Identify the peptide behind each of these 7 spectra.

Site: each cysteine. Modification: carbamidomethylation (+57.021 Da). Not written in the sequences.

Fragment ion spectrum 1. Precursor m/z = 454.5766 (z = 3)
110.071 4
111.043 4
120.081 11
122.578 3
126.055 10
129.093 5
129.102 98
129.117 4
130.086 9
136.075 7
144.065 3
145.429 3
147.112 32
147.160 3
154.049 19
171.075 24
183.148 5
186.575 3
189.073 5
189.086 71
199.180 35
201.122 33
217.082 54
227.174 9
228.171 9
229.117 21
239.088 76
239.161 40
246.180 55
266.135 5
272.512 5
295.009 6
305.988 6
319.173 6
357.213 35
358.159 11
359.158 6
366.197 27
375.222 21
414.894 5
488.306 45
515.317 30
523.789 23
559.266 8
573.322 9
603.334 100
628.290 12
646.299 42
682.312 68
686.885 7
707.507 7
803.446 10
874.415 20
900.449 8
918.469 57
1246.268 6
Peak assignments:
147.112,y1
246.180,y2
375.222,y3
488.306,y4
603.334,y5
803.446,y7
918.469,y8
523.789,y9 2+
573.322,y10 2+
217.082,b2
559.266,b5
646.299,b6
874.415,b8
129.102,y1-H2O
130.086,y1-NH3
228.171,y2-H2O
357.213,y3-H2O
628.290,b6-H2O
189.086,a2
201.122,internal SL
229.117,internal EV
358.159,internal DIE
Candidate: SEVKDSLDIEVK
How sure: near certain
Modified residues: none
Chemical formula: C58H100N14O23
Share of listed intensity explained: 63%

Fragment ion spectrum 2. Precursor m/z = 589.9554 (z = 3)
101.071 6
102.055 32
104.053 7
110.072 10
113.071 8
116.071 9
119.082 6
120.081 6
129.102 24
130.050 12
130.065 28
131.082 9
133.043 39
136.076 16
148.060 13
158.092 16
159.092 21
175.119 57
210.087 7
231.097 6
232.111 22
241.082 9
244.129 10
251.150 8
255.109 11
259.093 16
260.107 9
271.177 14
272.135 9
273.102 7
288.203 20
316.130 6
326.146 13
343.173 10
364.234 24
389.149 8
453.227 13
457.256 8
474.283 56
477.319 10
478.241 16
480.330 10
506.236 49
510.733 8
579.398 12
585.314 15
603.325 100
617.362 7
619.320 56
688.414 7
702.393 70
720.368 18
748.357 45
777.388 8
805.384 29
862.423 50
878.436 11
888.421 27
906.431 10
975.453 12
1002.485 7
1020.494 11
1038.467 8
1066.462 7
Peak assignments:
175.119,y1
288.203,y2
474.283,y3
603.325,y4
702.393,y5
862.423,y6
1020.494,y8
272.135,b2
343.173,b3
506.236,b4
619.320,b5
748.357,b6
805.384,b7
906.431,b8
1066.462,b9
158.092,y1-NH3
271.177,y2-NH3
457.256,y3-NH3
585.314,y4-H2O
1002.485,y8-H2O
255.109,b2-NH3
326.146,b3-NH3
888.421,b8-H2O
478.241,a4
720.368,a6
777.388,a7
878.436,a8
1038.467,a9
232.111,internal CV-CO
260.107,internal CV
316.130,internal EW
389.149,internal CVE
102.055,imm. E
133.043,imm. C(cam)
136.076,imm. Y
159.092,imm. W
Candidate: DRAYLEGTCVEWLR
How sure: near certain
Modified residues: only the fixed ones
Chemical formula: C77H118N22O24S
Share of listed intensity explained: 75%

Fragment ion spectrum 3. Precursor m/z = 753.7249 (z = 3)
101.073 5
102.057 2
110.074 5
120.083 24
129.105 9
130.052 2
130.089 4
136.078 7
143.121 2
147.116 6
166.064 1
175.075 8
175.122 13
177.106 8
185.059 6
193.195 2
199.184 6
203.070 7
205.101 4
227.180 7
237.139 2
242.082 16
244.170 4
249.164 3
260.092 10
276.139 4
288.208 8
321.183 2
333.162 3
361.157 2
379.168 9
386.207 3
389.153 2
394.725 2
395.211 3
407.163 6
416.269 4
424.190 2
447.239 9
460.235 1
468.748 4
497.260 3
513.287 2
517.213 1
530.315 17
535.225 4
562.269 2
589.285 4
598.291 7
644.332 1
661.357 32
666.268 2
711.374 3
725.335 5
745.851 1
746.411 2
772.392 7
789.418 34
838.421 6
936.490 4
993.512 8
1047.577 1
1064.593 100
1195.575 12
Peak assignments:
175.122,y1
288.208,y2
416.269,y3
530.315,y4
661.357,y5
789.418,y6
395.211,y6 2+
936.490,y7
468.748,y7 2+
993.512,y8
497.260,y8 2+
1195.575,y10
598.291,y10 2+
513.287,y4-NH3
644.332,y5-NH3
772.392,y6-NH3
460.235,y7-NH3 2+
589.285,y10-H2O 2+
175.075,internal DS-CO
177.106,internal GF-CO
185.059,internal DS-H2O
203.070,internal DS
205.101,internal GF
242.082,internal DSG-H2O
260.092,internal DSG
276.139,internal FQ
333.162,internal GFQ
407.163,internal DSGF
101.073,imm. Q
120.083,imm. F
136.078,imm. Y
Candidate: [+42.0106]-YYAVAVVKKDSGFQMNQLR
How sure: near certain
Modified residues: acetylation on the N-terminus
Chemical formula: C102H159N27O29S
Share of listed intensity explained: 56%

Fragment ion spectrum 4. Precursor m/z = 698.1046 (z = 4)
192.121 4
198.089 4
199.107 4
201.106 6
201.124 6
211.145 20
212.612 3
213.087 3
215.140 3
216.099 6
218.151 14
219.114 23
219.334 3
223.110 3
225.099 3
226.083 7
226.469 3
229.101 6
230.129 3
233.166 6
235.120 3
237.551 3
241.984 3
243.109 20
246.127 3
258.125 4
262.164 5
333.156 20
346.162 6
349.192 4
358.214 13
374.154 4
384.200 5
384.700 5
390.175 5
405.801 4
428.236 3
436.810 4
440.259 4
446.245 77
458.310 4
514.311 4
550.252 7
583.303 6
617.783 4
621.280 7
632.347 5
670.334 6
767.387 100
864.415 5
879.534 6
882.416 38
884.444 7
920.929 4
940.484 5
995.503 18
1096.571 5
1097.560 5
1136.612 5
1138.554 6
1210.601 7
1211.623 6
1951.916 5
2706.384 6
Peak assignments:
218.151,y2
349.192,y3
446.245,y4
583.303,y5
670.334,y6
767.387,y7
384.200,y7 2+
882.416,y8
995.503,y9
1210.601,y11
219.114,b2
333.156,b3
201.124,y2-NH3
428.236,y4-H2O
864.415,y8-H2O
201.106,b2-H2O
198.089,internal NT-H2O
211.145,internal PI
213.087,internal DP
215.140,internal TI
216.099,internal NT
225.099,internal SH
229.101,internal PM
235.120,internal HP
243.109,internal NQ
358.214,internal PIF
374.154,internal MNQ
621.280,internal PSHPMA
Candidate: FANAGMNQFKPIFLNTIDPSHPMAK
How sure: very likely
Modified residues: none
Chemical formula: C127H193N33O34S2
Share of listed intensity explained: 72%

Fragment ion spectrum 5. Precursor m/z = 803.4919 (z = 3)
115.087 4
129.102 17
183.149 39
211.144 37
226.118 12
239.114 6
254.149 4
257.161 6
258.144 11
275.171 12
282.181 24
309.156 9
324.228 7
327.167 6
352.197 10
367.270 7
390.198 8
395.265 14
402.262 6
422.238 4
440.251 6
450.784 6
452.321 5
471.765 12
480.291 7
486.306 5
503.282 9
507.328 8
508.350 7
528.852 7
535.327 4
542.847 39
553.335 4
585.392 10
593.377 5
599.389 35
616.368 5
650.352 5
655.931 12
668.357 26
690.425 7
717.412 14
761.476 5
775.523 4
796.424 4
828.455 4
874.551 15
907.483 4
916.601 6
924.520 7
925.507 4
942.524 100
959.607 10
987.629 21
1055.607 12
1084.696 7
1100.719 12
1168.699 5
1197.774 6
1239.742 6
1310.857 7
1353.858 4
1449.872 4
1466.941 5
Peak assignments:
275.171,y2
390.198,y3
503.282,y4
616.368,y5
717.412,y6
942.524,y8
471.765,y8 2+
1055.607,y9
1168.699,y10
1239.742,y11
1449.872,y13
959.607,b8
1353.858,b12
1466.941,b13
129.102,y1-H2O
257.161,y2-H2O
258.144,y2-NH3
828.455,y7-NH3
924.520,y8-H2O
925.507,y8-NH3
282.181,internal PLA
309.156,internal PQT-H2O
324.228,internal LPL
327.167,internal PQT
352.197,internal THL
395.265,internal LPLA
440.251,internal LPQT
480.291,internal LKTH
508.350,internal PLALL
553.335,internal PQTLL
668.357,internal PQTLLD
Candidate: PRLLKTHLPLALLPQTLLDQK
How sure: near certain
Modified residues: none
Chemical formula: C112H194N30O28
Share of listed intensity explained: 51%

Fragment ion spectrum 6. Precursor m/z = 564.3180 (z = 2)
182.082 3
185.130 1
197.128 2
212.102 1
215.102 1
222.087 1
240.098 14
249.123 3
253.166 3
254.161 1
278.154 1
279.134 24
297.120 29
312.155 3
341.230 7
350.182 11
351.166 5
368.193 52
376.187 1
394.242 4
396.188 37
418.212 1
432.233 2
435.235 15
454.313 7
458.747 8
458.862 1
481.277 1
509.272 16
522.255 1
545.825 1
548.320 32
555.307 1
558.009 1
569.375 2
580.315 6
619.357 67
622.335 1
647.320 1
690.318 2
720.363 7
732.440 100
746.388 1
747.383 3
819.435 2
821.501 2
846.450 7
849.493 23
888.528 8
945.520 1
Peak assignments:
182.082,y1
279.134,y2
435.235,y3
548.320,y4
619.357,y5
732.440,y6
888.528,y8
240.098,b2
297.120,b3
396.188,b4
509.272,b5
580.315,b6
849.493,b8
418.212,y3-NH3
222.087,b2-H2O
212.102,a2
368.193,a4
481.277,a5
821.501,a8
555.307,p-H2O 2+
185.130,internal LA
254.161,internal RP
341.230,internal ALR
454.313,internal LALR
Candidate: [-17.0265]-QQGVLALRPY
How sure: near certain
Modified residues: cyclisation to pyroglutamate on the N-terminus
Chemical formula: C52H82N14O14
Share of listed intensity explained: 86%

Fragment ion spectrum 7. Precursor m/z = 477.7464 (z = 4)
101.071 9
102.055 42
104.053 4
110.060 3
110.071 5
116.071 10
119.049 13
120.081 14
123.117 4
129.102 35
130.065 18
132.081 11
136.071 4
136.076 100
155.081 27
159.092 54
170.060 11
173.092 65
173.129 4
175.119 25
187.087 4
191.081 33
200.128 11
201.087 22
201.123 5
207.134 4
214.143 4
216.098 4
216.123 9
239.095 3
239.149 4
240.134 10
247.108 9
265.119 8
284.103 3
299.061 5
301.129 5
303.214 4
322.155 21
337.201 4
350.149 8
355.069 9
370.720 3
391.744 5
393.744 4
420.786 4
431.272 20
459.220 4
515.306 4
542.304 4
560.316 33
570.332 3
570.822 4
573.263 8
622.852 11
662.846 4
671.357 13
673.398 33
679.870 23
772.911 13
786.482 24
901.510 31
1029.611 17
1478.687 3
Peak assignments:
175.119,y1
303.214,y2
431.272,y3
560.316,y4
673.398,y5
337.201,y5 2+
786.482,y6
393.744,y6 2+
901.510,y7
1029.611,y8
515.306,y8 2+
622.852,y10 2+
679.870,y11 2+
772.911,y12 2+
201.087,b2
542.304,y4-H2O
570.332,y9-H2O 2+
570.822,y9-NH3 2+
671.357,y11-NH3 2+
173.092,a2
216.098,internal SQ
301.129,internal WN
322.155,internal YW-CO
350.149,internal YW
459.220,internal SQKD
101.071,imm. Q
102.055,imm. E
136.076,imm. Y
159.092,imm. W
Candidate: AEYWNSQKDLLEQKR
How sure: near certain
Modified residues: none
Chemical formula: C84H130N24O27
Share of listed intensity explained: 66%

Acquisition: The biological source of the sample is Homo sapiens. How were the ions fragmented? By HCD.